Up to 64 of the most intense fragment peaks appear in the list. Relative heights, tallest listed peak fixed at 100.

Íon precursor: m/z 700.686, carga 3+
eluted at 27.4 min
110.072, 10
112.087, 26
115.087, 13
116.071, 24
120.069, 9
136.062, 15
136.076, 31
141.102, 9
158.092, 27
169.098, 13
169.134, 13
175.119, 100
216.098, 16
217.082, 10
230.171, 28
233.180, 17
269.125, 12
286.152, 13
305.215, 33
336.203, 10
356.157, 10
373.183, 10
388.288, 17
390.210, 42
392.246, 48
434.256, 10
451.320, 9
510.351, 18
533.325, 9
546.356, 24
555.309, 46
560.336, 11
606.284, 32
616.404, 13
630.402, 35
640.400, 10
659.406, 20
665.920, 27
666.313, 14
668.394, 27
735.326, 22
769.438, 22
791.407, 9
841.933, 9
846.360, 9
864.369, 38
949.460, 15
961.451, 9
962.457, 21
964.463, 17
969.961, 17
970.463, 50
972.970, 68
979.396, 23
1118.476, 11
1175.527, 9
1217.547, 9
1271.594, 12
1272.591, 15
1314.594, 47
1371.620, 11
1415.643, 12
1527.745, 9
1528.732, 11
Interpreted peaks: y1 = 175.119; b1 = 392.246; y11-17 = 1314.594; b2 = 555.309; y3 = 390.210; y7 = 864.369; whole tag = 305.215; y5 = 606.284; immonium Y = 136.076; b3 = 668.394; y1-17 = 158.092; immonium R-17 = 112.087; y8 = 979.396; b4 = 769.438; y6 = 735.326; internal SQ = 216.098; y11^2 = 666.313; y2-17 = 286.152; y12-17 = 1415.643; y13-17 = 1528.732; y9-17 = 1118.476; y3-17 = 373.183; internal ES = 217.082; a3 = 640.400; y13-18 = 1527.745; y7-18 = 846.360; y10-17 = 1217.547; b11^2 = 791.407
Likeliest peptide: (tmtpro)-SYLTPVRDEESESQR (99%)
Theoretical neutral mass: 2099.0456 Da | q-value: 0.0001 | Source protein: Protein phosphatase 1 regulatory subunit 12A (PPP1R12A, O14974) | Taxon: Homo sapiens | Order not fixed by the main ion series: P5-R7, S13-Q14

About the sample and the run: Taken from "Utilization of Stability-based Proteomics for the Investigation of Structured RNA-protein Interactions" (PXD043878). The sample material stems from Homo sapiens. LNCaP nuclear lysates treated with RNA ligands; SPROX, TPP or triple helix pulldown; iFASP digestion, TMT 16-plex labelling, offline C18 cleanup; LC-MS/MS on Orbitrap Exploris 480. Recorded for this sample: strain: LNCaP; material: nuclear lysate. The peptides result from digestion with trypsin. Instrument = Orbitrap Exploris 480; fragmentation = HCD.